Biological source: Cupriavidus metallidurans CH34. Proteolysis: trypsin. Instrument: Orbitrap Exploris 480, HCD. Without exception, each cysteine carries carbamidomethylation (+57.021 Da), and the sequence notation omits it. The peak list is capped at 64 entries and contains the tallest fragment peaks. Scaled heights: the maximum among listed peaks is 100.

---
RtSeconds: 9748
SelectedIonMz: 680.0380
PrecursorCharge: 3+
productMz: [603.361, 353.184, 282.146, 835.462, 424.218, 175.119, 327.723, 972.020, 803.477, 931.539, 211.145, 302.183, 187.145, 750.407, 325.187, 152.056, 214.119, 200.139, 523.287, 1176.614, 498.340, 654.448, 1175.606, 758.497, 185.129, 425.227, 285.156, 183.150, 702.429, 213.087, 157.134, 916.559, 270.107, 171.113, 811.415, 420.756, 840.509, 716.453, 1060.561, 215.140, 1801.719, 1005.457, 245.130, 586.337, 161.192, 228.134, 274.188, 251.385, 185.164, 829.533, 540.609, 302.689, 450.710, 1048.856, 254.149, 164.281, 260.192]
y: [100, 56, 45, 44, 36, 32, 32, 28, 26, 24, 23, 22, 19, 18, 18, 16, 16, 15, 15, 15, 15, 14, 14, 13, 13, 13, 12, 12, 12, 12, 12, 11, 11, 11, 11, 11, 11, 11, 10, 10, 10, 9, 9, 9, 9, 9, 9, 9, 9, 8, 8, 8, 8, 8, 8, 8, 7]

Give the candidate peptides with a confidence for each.
[-17.0265]-QVAAAVNLLDEGATVPFIAR
Reliability: 99%

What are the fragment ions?
- 175.12: y1
- 603.36: y5
- 302.18: y5^2
- 702.43: y6
- 803.48: y7
- 931.54: y9
- 1175.61: y11
- 282.15: b3
- 353.18: b4
- 424.22: b5
- 523.29: b6
- 750.41: b8
- 586.34: y5-NH3
- 254.15: a3
- 325.19: a4
- 157.13: int. IA-CO
- 171.11: int. VA
- 185.13: int. IA
- 200.14: int. NL-CO
- 214.12: int. VN
- 228.13: int. NL
- 245.13: int. PF
- 285.16: int. AVN
- 1176.61: y11 iso1

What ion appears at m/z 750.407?
The peak at m/z 750.407 comes from b8, that is, the first 8 residues (QVAAAVNL), charge 1+.

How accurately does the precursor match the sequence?
Calculation gives m/z 680.0371, hence an error of +1.3 ppm.